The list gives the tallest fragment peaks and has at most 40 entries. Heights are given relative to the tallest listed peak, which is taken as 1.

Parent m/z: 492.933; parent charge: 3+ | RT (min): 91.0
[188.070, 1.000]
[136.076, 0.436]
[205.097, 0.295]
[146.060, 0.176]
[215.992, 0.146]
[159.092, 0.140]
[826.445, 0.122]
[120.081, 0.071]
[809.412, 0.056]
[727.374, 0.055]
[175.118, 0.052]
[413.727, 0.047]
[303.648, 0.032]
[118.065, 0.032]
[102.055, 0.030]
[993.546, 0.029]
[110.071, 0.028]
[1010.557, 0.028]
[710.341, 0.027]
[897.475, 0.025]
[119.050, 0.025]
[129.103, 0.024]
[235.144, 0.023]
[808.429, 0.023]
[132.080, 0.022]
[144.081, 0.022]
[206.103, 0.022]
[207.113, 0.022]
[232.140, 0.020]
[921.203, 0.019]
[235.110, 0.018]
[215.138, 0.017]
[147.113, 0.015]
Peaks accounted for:
* 205.097 = y1 +W
* 727.374 = b7
* 826.445 = b8 +V
* 413.727 = b8(2+)
* 1010.557 = b10 +IA
* 120.081 = b2-H2O(2+)
* 710.341 = b7-NH3
* 808.429 = b8-H2O
* 809.412 = b8-NH3
* 993.546 = b10-NH3
* 207.113 = int AY-CO
* 235.110 = int AY
* 102.055 = immonium E
* 136.076 = immonium Y
* 159.092 = immonium W
* 206.103 = y1+i
Top candidate: QKNIGGEVIAYVW, 90%
Modifications: none
Calculated mass: 1475.7773 Da
Source protein: Small ribosomal subunit protein uS8 (rpsH, A0AAX1K0X3)
Protein positions: 120-132
Precursor neutral mass: 1475.777 Da
Stretches of unproven order: Q1-E7, I9-A10, Y11-V12

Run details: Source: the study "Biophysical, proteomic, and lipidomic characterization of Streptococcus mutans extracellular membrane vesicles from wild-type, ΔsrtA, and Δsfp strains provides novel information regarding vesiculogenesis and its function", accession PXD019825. The biological source of the sample is Streptococcus mutans serotype C. Protease used: trypsin. MS instrument: Q Exactive HF.